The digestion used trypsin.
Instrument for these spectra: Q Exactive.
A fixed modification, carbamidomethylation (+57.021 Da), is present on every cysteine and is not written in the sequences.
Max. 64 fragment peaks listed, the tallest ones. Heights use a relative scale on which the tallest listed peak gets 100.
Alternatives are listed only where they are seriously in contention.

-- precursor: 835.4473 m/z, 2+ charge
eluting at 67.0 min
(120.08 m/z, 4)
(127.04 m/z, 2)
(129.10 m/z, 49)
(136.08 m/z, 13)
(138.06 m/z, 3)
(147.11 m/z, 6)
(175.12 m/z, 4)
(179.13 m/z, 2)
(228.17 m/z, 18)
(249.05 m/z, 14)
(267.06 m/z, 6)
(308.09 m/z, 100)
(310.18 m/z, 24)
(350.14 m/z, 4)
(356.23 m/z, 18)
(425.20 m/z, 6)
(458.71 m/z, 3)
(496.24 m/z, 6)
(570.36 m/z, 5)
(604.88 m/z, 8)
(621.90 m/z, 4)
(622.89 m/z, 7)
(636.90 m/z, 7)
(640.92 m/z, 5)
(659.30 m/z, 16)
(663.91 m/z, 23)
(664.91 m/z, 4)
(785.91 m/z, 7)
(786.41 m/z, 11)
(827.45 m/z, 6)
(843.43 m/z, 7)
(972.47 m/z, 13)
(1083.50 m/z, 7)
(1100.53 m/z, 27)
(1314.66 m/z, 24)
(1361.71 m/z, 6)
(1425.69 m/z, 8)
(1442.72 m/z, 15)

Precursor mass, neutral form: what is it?
Taking the proton mass 1.00728 off the m/z and then multiplying by 2 gives 1668.880 Da.

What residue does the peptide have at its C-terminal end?
Residue: lysine (K).

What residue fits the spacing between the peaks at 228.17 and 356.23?
Gap: 128.06 | Match: glutamine (Q) | Residue mass: 128.06

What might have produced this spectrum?
VKQTLQEALYADYK
Reliability: very strong

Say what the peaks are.
mz,ion
129.10,y1-18
136.08,immonium Y
147.11,y1
228.17,b2
310.18,y2
350.14,internal-YAD
356.23,b3
425.20,y3
496.24,y4
570.36,b5
659.30,y5
785.91,y13(2+)
786.41,y13(2+)+i
827.45,b7
843.43,y7
972.47,y8
1083.50,y9-17
1100.53,y9
1314.66,y11
1425.69,y12-17
1442.72,y12

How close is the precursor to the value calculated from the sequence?
Since the calculated m/z is 835.4434, the error works out to +4.6 ppm.

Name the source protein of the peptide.
Secreted salivary gland peptide, putative (IscW_ISCW015733, B7P446, Ixodes scapularis), residues 181 to 194.